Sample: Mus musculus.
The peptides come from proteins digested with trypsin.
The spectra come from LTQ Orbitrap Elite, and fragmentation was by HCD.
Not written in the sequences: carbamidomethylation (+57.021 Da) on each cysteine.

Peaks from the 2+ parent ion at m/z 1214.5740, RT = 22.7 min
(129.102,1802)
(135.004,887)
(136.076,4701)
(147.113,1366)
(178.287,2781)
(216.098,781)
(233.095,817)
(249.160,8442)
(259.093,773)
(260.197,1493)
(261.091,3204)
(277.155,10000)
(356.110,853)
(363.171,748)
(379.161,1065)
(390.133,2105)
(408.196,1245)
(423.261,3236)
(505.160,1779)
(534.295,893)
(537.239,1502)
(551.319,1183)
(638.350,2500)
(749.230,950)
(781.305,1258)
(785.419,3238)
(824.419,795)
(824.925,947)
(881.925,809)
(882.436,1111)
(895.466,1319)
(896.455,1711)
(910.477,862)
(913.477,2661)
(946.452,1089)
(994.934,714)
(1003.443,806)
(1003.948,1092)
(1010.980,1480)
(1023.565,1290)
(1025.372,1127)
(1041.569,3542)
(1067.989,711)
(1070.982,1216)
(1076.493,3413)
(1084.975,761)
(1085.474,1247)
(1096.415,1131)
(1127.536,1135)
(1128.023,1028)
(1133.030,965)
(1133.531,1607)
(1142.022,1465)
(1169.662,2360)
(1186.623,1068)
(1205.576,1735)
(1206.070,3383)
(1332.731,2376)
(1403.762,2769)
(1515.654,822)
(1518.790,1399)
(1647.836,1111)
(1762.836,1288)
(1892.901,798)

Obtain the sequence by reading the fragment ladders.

The precursor appears at m/z 1214.5740 with charge 2+; its neutral mass is 2427.133 Da.

Take water plus a proton (19.018) as the start and read the y series from the C-terminus:
y1 147.113: +128.095 = K
y2 260.197: +113.084 = L/I
y3 423.261: +163.064 = Y
y4 551.319: +128.058 = Q
y5 638.350: +87.031 = S
y6 785.419: +147.069 = F
y7 913.477: +128.058 = Q
y8 1041.569: +128.092 = K
y9 1169.662: +128.093 = K
y10 1332.731: +163.069 = Y
y11 1403.762: +71.031 = A
y12 1518.790: +115.028 = D
y13 1647.836: +129.046 = E
The gap from the last y ion to the whole peptide (MH+) is 780.30, which corresponds to a stretch that the mass alone does not identify

For the b series, read from the N-terminus and start from a proton (1.007):
b2 277.155: +276.148 = a gap (could be L/I + Y, in either order)
b3 408.196: +131.041 = M
b4 537.239: +129.043 = E
b6 781.305: +244.066 = a gap (could be D + E, in either order)
b8 1025.372: +244.067 = a gap (could be D + E, in either order)
b9 1096.415: +71.043 = A
b(n) 1515.654: +419.239 = a stretch that the mass alone does not identify

From these steps alone: {276.148}ME{244.066}EDAYKKQFSQYLK. Leu and Ile weigh the same, so both are written L.

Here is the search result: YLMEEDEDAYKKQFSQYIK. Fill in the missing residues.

- YL: calculated 276.147, observed 276.148
- ED: calculated 244.070, observed 244.066
Total: 2427.130 Da calculated, 2427.133 Da from the precursor.

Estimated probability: 99%
Assignments: 129.102 y(1)-H2O, 136.076 imm Y, 147.113 y(1), 216.098 internal SQ, 233.095 internal ME-CO, 249.160 a(2), 259.093 internal EE, 260.197 y(2), 261.091 internal ME, 277.155 b(2), 379.161 internal SQY, 390.133 internal MEE, 408.196 b(3), 423.261 y(3), 505.160 internal MEED, 534.295 y(4)-NH3, 537.239 b(4), 551.319 y(4), 638.350 y(5), 781.305 b(6), 785.419 y(6), 824.419 y(13)++, 824.925 y(13)++ iso1, 881.925 y(14)++, 895.466 y(7)-H2O, 896.455 y(7)-NH3, 913.477 y(7), 946.452 y(15)++, 994.934 b(16)-NH3++, 1003.443 b(16)++, 1003.948 b(16)++ iso1, 1010.980 y(16)++, 1023.565 y(8)-H2O, 1025.372 b(8), 1041.569 y(8), 1067.989 y(17)-NH3++, 1076.493 y(17)++, 1084.975 b(17)++, 1085.474 b(17)++ iso1, 1096.415 b(9), 1133.030 y(18)++, 1133.531 y(18)++ iso1, 1169.662 y(9), 1205.576 precursor-H2O++, 1206.070 precursor-NH3++, 1332.731 y(10), 1403.762 y(11), 1515.654 b(12), 1518.790 y(12), 1647.836 y(13), 1762.836 y(14)